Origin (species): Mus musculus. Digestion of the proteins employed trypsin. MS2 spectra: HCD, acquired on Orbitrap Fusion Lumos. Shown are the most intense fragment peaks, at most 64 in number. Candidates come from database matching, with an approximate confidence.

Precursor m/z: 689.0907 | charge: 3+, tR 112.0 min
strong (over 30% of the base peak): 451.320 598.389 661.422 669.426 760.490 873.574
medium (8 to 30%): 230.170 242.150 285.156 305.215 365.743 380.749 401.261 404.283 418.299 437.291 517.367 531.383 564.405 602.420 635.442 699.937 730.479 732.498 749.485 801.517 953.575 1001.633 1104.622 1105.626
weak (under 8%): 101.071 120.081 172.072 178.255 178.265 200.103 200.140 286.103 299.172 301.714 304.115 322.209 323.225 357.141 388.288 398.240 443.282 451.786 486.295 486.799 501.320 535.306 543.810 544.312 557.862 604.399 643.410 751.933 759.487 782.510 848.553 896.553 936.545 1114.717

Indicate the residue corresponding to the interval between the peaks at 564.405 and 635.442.
The gap is 71.037, which matches alanine (A), residue mass 71.037.

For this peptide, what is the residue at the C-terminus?
K, that is, lysine.

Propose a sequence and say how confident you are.
(+304.21)-ILAQATSDLVNAIK(+304.21)
Match confidence: 99%

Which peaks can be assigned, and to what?
101.071,Imm-Q
285.156,int(VNA)
286.103,int(TSD-H2O)
299.172,int(NAI)
304.115,int(TSD)
305.215,cleaved tag
398.240,int(LVNA)
418.299,b1
451.320,y1
531.383,b2
564.405,y2
602.420,b3
635.442,y3
730.479,b4
749.485,y4
801.517,b5
848.553,y5
1104.622,b8
Another precursor seems to contribute: (+304.21)-VISGVLQLGNIAFK(+304.21), 3+, precursor 689.77. Ions: b2 517.367, y2 598.389, b3 604.399, b4 661.422, y3 669.426, b5 760.490, y4 782.510, b6 873.574, y5 896.553, y6 953.575, b7 1001.633, b8 1114.717